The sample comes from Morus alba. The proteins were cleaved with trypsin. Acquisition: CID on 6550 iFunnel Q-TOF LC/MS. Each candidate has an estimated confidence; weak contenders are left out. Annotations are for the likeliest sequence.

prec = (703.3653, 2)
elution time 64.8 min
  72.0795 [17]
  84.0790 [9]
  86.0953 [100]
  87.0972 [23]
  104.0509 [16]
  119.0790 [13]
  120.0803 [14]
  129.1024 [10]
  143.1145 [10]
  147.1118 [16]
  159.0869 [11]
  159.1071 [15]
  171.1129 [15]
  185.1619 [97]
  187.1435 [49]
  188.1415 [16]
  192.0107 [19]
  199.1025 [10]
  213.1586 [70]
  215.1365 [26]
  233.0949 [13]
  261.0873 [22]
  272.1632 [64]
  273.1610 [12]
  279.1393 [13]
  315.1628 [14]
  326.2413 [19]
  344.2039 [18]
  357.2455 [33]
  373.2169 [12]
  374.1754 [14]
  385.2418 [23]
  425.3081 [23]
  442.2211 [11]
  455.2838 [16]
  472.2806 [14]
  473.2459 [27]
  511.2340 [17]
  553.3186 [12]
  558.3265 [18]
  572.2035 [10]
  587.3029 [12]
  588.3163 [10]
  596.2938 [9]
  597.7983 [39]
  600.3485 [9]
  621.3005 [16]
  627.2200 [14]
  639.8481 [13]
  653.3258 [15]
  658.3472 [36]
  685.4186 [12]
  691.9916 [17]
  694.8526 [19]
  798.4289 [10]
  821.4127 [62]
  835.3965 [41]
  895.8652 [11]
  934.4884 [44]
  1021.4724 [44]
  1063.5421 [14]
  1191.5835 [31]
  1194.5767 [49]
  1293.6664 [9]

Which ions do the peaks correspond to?
147.1118 [y1], 621.3005 [y5], 835.3965 [y7], 1021.4724 [y8], 511.2340 [y8(2+)], 1191.5835 [y10], 596.2938 [y10(2+)], 215.1365 [b2], 272.1632 [b3], 385.2418 [b4], 129.1024 [y1-H2O], 553.3186 [b5-H2O], 187.1435 [a2], 357.2455 [a4], 694.8526 [prec-NH3(2+)], 72.0795 [imm. V], 86.0953 [imm. L/I], 87.0972 [imm. L/I isotope]

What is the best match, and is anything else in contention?
TLGLWDVNC(cam)TVK
Estimated probability: 0.99
Apparently also in the isolation window: IVMELYADVTPR [z=2] - 213.1586 [b2], 373.2169 [y3], 658.3472 [y6], 821.4127 [y7], 1063.5421 [y9], 1194.5767 [y10]